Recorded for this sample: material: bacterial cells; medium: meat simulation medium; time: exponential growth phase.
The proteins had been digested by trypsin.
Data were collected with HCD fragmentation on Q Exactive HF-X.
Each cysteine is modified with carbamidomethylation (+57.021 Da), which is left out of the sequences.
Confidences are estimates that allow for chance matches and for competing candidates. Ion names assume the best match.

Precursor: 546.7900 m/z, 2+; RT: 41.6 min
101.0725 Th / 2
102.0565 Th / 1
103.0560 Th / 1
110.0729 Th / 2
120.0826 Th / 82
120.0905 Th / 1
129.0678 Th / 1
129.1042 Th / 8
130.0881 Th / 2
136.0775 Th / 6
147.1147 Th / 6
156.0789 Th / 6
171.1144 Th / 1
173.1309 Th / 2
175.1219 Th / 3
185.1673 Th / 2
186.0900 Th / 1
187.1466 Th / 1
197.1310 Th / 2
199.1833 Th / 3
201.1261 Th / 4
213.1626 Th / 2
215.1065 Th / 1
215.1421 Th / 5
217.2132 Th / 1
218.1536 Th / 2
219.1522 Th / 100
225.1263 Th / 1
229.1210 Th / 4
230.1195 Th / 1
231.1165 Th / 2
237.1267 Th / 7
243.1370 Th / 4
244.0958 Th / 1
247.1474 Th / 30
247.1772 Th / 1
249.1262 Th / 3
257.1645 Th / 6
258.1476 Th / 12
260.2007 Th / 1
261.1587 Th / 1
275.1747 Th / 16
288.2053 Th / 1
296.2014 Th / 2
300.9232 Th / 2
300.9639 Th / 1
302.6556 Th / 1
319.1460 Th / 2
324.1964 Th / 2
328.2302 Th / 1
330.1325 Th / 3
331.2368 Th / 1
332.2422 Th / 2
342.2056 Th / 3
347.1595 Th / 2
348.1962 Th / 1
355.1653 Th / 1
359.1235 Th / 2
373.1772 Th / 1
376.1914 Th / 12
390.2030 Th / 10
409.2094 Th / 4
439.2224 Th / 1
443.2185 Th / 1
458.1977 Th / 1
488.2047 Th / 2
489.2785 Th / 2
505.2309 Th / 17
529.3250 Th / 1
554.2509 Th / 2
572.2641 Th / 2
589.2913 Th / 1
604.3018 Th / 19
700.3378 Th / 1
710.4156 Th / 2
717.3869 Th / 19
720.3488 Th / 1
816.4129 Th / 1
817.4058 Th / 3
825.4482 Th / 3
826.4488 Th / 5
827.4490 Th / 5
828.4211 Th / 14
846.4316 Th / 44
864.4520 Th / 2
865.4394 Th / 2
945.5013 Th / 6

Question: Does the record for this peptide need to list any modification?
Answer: None to report.

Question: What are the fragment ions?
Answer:
147.1147,y1
275.1747,y2
390.2030,y3
505.2309,y4
604.3018,y5
302.6556,y5^2
717.3869,y6
846.4316,y7
945.5013,y8
247.1474,b2
376.1914,b3
489.2785,b4
129.1042,y1-H2O
130.0881,y1-NH3
257.1645,y2-H2O
258.1476,y2-NH3
373.1772,y3-NH3
488.2047,y4-NH3
828.4211,y7-H2O
219.1522,a2
348.1962,a3
185.1673,LV-CO internal
201.1261,VE-CO internal
213.1626,LV internal
215.1065,VD internal
215.1421,EL-CO internal
225.1263,EL-H2O internal
229.1210,VE internal
243.1370,EL internal
244.0958,DQ internal
324.1964,VEL-H2O internal
330.1325,VDD internal
342.2056,VEL internal
359.1235,DDQ internal
443.2185,LVDD internal
458.1977,VDDQ internal
101.0725,immonium Q
102.0565,immonium E
120.0826,immonium F

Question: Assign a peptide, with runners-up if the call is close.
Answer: FVELVDDQK
Match confidence: 0.99

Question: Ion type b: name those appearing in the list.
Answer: b2, b3 and b4.

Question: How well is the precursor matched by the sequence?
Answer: The deviation from the calculated m/z of 546.7822 is +14.2 ppm.

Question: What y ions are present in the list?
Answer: y1, y2, y3, y4, y5, y6, y7 and y8.

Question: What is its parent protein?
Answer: Class I SAM-dependent rRNA methyltransferase (CKN69_12865, A0A2R8A2A3, Carnobacterium divergens), residues 37 to 45; the same sequence is also encoded elsewhere (other genes: 1).